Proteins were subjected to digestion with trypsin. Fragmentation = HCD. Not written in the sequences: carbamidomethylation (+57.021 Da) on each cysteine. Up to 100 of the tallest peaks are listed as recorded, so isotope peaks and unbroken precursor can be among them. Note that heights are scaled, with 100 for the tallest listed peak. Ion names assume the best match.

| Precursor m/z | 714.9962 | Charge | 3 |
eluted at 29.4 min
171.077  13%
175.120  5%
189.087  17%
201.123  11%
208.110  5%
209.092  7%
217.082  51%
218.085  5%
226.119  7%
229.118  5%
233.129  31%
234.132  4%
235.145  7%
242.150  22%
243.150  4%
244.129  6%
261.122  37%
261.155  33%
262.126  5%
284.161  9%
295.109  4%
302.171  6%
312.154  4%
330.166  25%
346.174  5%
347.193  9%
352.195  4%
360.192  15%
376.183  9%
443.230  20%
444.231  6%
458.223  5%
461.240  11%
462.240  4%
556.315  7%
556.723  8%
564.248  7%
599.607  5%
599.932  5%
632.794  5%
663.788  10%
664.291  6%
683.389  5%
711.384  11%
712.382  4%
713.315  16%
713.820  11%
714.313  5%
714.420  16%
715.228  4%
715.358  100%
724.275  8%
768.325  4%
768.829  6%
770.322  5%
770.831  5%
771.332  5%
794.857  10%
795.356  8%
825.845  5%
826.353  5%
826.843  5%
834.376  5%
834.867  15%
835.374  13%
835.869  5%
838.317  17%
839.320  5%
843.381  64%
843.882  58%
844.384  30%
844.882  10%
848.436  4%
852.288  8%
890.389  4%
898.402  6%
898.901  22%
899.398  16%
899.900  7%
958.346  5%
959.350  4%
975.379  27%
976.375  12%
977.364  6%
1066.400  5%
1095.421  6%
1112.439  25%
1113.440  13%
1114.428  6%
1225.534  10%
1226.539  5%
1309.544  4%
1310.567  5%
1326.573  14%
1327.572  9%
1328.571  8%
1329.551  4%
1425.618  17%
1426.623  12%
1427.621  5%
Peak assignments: y2 +NK 261.155, y3 +D 376.183, y5 +GM 564.248, y6 +C 724.275, y7 +N 838.317, y8 +H 975.379, y9 +H 1112.439, y9++ 556.723, y10 +I 1225.534, y11 +T 1326.573, y11++ 663.788, y12 +V 1425.618, y12++ 713.315, y13++ +Y 794.857, y14++ +P 843.381, b2 +TD 217.082, b3 +I 330.166, b4 +Q 458.223, y2-NH3 244.129, y8-NH3 958.346, y9-NH3 1095.421, y11-NH3 1309.544, y14-H2O++ 834.376, y14-NH3++ 834.867, y15-H2O++ 898.402, y15-NH3++ 898.901, b3-H2O 312.154, a2 189.087, a3 302.171, int(VT) 201.123, int(QP) 226.119, int(DI) 229.118, int(PY-CO) 233.129, int(IQ) 242.150, int(PY) 261.122, int(PYV) 360.192, int(PYVT) 461.240, int(PYVTIH) 711.384, b2 iso1 218.085, int(PY-CO) iso1 234.132, int(PY) iso1 262.126, int(PYVT) iso1 462.240, y11++ iso1 664.291, int(PYVTIH) iso1 712.382, y12++ iso1 713.820, y13++ iso1 795.356, y14-NH3++ iso1 835.374, y14-NH3++ iso2 835.869, y7 iso1 839.320, y14++ iso1 843.882, y14++ iso2 844.384, y14++ iso3 844.882, y15-NH3++ iso1 899.398, y15-NH3++ iso2 899.900, y8-NH3 iso1 959.350, y8 iso1 976.375, y9 iso1 1113.440, y10 iso1 1226.539, y11 iso1 1327.572, y11 iso2 1328.571, y12 iso1 1426.623, y12 iso2 1427.621
Rank 1: TDIQPYVTIHHNCGMDNK (confident, 99%)
Modified residues: only the fixed ones
Precursor error: +2.1 ppm
Explained intensity: 72%
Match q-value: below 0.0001
Observed mass: 2141.967 Da
Order not fixed by the main ion series: T1-D2, G14-M15, N17-K18